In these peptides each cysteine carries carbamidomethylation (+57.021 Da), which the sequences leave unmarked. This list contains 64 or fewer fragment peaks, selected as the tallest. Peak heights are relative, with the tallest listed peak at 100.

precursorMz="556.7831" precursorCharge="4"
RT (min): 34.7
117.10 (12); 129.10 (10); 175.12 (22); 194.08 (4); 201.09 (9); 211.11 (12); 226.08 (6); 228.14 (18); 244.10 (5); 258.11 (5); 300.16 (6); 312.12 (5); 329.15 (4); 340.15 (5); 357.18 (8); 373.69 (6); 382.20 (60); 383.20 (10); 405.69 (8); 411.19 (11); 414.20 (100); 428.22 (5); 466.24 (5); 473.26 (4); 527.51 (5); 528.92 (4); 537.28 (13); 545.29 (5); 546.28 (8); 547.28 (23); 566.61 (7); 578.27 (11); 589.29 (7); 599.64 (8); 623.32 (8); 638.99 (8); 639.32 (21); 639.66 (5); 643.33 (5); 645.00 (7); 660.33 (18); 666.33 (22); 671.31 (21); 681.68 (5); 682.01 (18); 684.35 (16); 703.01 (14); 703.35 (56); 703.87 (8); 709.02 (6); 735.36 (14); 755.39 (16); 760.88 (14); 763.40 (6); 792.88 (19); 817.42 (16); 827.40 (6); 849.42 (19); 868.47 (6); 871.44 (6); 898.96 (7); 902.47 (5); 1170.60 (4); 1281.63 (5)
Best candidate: VQEAVLDKWVNDPHRM(ox)DR
Confidence: firm, 99%
Modified residues: oxidation on M16
Calculated mass: 2223.0855 Da
Cleavages seen: 11 of 17
Source protein: Golgi phosphoprotein 3 (GOLPH3, Q9H4A6)
Protein positions: 217-234
Measured neutral mass: 2223.103 Da
Fragment ions:
y1 175.12
internal EA 201.09
b2-NH3 211.11
b2 228.14
internal QE 258.11
internal EAV 300.16
internal QEA 329.15
b3-NH3 340.15
b3 357.18
y6-CH4SO 2+ 382.20
y6-NH3 2+ 405.69
b4-NH3 411.19
y6 2+ 414.20
b4 428.22
y12 3+ 528.92
y9-CH4SO 2+ 546.28
y13 3+ 566.61
y9 2+ 578.27
y14 3+ 599.64
y15 3+ 623.32
y10-CH4SO 2+ 639.32
y16 3+ 666.33
y10 2+ 671.31
y17 3+ 709.02
y11 2+ 735.36
y12-CH4SO 2+ 760.88
y6-CH4SO 763.40
y12 2+ 792.88
y13-CH4SO 2+ 817.42
y6 827.40
y13 2+ 849.42
y14 2+ 898.96

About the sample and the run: Sample source (organism): Homo sapiens. The enzyme used for digestion was trypsin. Method used for fragmentation: HCD.